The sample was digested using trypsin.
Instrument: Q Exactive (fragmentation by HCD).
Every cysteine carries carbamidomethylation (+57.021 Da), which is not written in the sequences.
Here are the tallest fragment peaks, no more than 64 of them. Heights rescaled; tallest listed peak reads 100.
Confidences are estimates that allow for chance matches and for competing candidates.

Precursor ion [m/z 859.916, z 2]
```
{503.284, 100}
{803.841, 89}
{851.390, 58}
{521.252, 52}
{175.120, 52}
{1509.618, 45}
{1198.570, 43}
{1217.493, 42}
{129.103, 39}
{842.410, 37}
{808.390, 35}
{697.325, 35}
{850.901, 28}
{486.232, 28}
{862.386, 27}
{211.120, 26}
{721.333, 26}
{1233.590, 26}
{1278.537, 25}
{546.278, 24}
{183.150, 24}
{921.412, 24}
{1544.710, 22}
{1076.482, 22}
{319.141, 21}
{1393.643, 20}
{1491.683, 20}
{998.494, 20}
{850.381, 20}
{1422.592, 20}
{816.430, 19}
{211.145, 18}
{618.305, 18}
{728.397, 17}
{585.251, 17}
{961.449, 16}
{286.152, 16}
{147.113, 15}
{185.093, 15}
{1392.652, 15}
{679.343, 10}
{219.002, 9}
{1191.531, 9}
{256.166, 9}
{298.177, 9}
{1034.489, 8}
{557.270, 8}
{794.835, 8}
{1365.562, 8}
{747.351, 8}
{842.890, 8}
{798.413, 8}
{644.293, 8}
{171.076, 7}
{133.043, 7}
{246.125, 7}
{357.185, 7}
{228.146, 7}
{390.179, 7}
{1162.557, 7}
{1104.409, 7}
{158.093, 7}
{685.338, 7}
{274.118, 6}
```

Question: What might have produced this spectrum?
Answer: AREEAQLAEAESMQR, probability 99%

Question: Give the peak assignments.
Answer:
mz,ion
158.093,y1-NH3
175.120,y1
211.120,b2-NH3
228.146,b2
286.152,y2-NH3
357.185,b3
486.232,b4
521.252,y4
557.270,b5
685.338,b6
721.333,y6
798.413,b7
850.381,y7
850.901,precursor-H2O++
851.390,precursor-NH3++
921.412,y8
998.494,b9
1034.489,y9
1162.557,y10
1198.570,b11
1233.590,y11
1491.683,y13
1544.710,b14

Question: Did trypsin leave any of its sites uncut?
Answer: No cut occurred after R2, so the count is 1.

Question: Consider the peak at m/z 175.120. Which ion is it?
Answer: The m/z 175.120 peak is y1, meaning the last residue (R), charge 1+.

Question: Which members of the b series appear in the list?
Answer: b2, b3, b4, b5, b6, b7, b9, b11 and b14.